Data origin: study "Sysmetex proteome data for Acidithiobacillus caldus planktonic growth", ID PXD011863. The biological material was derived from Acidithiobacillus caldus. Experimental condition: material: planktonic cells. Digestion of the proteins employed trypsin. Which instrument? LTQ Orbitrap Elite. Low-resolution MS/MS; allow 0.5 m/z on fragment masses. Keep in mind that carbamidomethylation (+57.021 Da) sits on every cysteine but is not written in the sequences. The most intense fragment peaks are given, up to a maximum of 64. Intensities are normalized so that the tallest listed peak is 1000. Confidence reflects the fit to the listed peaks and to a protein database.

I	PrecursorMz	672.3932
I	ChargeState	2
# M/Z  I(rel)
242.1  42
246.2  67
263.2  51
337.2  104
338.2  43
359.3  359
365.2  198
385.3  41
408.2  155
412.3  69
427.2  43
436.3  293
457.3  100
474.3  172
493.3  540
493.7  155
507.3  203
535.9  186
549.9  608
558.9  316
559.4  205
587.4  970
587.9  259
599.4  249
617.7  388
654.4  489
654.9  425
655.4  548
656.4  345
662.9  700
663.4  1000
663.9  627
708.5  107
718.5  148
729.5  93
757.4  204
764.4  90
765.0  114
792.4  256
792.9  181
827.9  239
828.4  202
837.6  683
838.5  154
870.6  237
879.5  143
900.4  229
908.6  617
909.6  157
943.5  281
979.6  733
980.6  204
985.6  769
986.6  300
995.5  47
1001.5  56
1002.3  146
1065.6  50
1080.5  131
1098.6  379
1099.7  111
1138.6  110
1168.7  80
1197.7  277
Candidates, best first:
1. VAGHAAHILDIVK - 0.99
Calculated mass: 1342.7721 Da; Matched intensity: 57%; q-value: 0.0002; Observed mass: 1342.772 Da; Stretches of unproven order: V1-G3, H7-I8
Identified fragments: 246.2 (y2), 337.2 (a4), 359.3 (y3), 365.2 (b4), 408.2 (a5), 436.3 (b5), 457.3 (y4-NH3), 474.3 (y4), 493.3 (b10^2+), 507.3 (b6), 549.9 (b11^2+ or y10-H2O^2+), 558.9 (y10^2+), 587.4 (y5), 599.4 (b12^2+), 663.4 (parent-H2O^2+), 757.4 (b8), 837.6 (y7), 838.5 (y7 iso1), 870.6 (b9), 908.6 (y8), 909.6 (y8 iso1), 979.6 (y9), 980.6 (y9 iso1), 985.6 (b10), 986.6 (b10 iso1), 1098.6 (b11), 1197.7 (b12)